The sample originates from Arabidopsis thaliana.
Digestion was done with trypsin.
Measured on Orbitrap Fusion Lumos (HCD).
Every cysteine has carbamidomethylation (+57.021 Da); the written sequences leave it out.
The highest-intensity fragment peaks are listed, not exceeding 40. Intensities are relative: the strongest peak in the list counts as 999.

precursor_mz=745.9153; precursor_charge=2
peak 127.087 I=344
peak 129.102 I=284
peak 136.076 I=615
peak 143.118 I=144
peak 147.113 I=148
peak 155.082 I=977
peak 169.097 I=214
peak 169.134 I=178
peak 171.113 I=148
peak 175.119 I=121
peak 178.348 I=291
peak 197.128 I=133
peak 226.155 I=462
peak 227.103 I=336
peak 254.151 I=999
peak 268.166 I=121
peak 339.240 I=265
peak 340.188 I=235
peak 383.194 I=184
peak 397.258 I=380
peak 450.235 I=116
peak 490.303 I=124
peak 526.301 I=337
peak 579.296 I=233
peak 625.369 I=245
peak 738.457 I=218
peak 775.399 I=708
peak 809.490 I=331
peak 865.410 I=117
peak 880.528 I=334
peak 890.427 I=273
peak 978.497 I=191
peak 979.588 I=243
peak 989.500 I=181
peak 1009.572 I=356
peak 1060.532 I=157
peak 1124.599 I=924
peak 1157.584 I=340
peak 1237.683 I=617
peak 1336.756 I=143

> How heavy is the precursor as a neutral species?
1489.816 Da, obtained as 2 × (m/z − 1.00728).

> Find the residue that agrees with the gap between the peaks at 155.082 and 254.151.
That is a gap of 99.069, so it matches valine (V) (residue mass 99.068).

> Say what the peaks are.
147.113: y1, 397.258: y3, 526.301: y4, 625.369: y5, 738.457: y6, 809.490: y7, 880.528: y8, 1009.572: y9, 1124.599: y10, 1237.683: y11, 1336.756: y12, 155.082: b2, 254.151: b3, 129.102: y1-H2O, 127.087: a2, 226.155: a3, 169.134: internal PV-CO, 197.128: internal PV

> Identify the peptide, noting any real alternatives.
GPVIDEAALVEHLK
Est. probability: 0.99

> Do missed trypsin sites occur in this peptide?
None present.

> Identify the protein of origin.
Glycerate dehydrogenase HPR, peroxisomal (HPR, Q9C9W5), residues 274 to 287 (shared; other genes: 2).